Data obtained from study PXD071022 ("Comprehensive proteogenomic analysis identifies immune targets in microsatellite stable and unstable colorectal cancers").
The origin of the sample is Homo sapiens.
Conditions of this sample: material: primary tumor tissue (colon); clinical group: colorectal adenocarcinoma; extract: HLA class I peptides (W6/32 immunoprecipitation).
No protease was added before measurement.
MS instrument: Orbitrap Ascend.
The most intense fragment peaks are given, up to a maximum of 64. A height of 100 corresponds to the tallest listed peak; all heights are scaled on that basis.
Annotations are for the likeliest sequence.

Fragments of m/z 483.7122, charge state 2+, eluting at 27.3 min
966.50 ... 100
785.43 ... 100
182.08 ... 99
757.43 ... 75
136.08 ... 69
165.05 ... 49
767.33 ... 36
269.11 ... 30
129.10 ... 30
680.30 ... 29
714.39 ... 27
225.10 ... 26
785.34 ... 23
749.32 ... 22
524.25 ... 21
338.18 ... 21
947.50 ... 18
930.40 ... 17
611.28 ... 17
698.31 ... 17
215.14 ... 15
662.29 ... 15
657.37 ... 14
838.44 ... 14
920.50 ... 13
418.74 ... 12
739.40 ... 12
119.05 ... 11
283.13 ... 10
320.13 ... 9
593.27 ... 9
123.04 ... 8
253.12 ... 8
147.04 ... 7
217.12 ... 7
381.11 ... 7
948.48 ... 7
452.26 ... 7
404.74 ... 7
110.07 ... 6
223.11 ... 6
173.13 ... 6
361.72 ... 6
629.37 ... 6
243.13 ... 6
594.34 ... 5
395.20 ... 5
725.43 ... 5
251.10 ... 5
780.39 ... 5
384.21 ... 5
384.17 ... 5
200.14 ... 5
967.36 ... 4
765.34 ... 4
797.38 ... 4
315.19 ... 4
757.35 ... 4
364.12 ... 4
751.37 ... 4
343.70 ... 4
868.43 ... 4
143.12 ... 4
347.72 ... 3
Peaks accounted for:
y1 182.08
y2 269.11
b2 225.10
b3 338.18
b4 395.20
b5 524.25
b6 611.28
b7 698.31
b8 785.34
y2-H2O 251.10
b6-H2O 593.27
b7-H2O 680.30
b8-H2O 767.33
b8-H2O²⁺ 384.17
a8 757.35
imm H 110.07
imm Y 136.08
Peptide call: SHLGESSSY
Match confidence: 99%
Modified residues: none | Theoretical neutral mass: 965.4090 Da | Intensity explained: 37% | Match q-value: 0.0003 | Organism: Homo sapiens | Neutral mass: 965.410 Da